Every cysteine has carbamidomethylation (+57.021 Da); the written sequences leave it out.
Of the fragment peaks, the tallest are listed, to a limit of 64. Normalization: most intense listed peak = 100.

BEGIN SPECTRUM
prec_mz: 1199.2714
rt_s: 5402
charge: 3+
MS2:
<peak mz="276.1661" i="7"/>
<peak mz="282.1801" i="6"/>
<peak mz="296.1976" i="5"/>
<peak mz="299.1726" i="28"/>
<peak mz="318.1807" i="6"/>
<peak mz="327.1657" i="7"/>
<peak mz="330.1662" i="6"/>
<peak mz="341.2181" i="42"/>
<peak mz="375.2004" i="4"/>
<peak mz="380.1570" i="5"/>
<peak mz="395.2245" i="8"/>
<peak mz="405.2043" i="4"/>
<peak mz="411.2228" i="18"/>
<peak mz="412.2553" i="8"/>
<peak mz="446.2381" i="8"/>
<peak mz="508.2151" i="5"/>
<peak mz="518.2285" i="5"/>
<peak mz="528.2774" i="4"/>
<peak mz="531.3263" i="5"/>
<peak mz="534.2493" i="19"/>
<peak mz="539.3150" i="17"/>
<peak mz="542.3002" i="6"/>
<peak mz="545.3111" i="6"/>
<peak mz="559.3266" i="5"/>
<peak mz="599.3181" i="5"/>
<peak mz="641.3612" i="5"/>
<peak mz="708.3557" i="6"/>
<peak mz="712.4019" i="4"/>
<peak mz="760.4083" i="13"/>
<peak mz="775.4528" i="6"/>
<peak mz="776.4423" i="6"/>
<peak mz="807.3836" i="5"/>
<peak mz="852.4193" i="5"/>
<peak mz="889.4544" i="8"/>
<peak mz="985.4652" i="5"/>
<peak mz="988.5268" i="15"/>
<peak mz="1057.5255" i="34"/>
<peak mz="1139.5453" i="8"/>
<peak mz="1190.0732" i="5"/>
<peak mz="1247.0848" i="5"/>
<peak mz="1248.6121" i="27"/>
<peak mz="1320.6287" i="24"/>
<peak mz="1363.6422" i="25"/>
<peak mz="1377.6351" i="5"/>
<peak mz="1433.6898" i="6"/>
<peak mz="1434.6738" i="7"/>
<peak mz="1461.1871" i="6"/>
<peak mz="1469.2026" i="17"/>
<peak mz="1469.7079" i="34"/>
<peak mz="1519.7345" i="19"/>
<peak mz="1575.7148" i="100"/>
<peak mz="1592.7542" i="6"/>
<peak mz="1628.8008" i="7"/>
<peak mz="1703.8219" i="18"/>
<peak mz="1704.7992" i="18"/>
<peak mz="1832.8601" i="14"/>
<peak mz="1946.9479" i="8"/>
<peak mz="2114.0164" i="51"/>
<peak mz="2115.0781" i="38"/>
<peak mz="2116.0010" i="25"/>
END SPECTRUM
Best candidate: LNLAFVANLFN[+0.9840]TYPALEKPDDMEVELIEETR (toss-up, 50%)
Fragment matches:
y2: 276.1661
internal PAL: 282.1801
internal NLA: 299.1726
internal AFV: 318.1807
b3: 341.2181
internal NLF: 375.2004
b4-NH3: 395.2245
y3: 405.2043
internal PALE: 411.2228
b4: 412.2553
internal NLAF: 446.2381
a5: 531.3263
y4: 534.2493
internal PALEK: 539.3150
b5-NH3: 542.3002
b5: 559.3266
b6-NH3: 641.3612
b7-NH3: 712.4019
y6: 760.4083
y14(2+): 852.4193
y7: 889.4544
y8: 988.5268
y18(2+): 1057.5255
y21(2+): 1247.0848
y10: 1248.6121
y22(2+): 1320.6287
y11: 1363.6422
y25-NH3(2+): 1461.1871
y25(2+): 1469.7079
y13: 1575.7148
y27(2+): 1592.7542
y14: 1703.8219
y15: 1832.8601
y18: 2114.0164

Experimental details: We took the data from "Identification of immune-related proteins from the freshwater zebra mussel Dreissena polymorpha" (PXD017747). Origin (species): Dreissena polymorpha. The protein sample was treated with trypsin for digestion. The measurements were made on Q Exactive HF.